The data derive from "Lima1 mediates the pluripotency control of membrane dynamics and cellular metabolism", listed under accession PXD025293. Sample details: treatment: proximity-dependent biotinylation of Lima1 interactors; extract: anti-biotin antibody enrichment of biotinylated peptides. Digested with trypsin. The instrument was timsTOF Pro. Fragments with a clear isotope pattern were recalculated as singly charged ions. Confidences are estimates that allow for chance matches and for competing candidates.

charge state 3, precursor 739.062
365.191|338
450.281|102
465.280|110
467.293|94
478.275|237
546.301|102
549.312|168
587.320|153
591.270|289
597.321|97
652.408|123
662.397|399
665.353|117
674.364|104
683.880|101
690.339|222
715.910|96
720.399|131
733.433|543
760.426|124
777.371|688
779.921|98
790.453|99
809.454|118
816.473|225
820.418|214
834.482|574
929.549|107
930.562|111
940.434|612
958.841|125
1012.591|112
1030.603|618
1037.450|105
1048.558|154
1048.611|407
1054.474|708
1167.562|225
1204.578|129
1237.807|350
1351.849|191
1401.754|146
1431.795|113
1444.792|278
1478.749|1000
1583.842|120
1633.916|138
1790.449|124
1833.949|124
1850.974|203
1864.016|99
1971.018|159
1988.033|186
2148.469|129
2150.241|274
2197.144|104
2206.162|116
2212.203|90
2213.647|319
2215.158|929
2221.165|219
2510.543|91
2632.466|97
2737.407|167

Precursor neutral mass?
That works out to 2214.164 Da: (m/z − 1.00728) × 3.

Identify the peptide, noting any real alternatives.
NIHIALATLTLNYSVC(+57.02)FHK
Est. probability: 0.99
Runners-up: -

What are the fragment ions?
- 365.191: b_3+
- 450.281: a_4+
- 465.280: b_9-H2O++
- 478.275: b_4+
- 549.312: b_5+
- 591.270: y_4+
- 662.397: b_6+
- 690.339: y_5+
- 733.433: b_7+
- 777.371: y_6+
- 816.473: b_8-H2O+
- 834.482: b_8+
- 929.549: b_9-H2O+
- 940.434: y_7+
- 1030.603: b_10-H2O+
- 1037.450: y_8-NH3+
- 1048.611: b_10+
- 1054.474: y_8+
- 1167.562: y_9+
- 1833.949: y_16-NH3+
- 1850.974: y_16+
- 1971.018: y_17-NH3+
- 1988.033: y_17+
- 2215.158: p+

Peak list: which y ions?
y4, y5, y6, y7, y8, y9, y16 and y17.

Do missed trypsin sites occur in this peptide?
Zero.

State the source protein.
Phospholipase A-2-activating protein (Plaa, P27612), residues 696 to 714.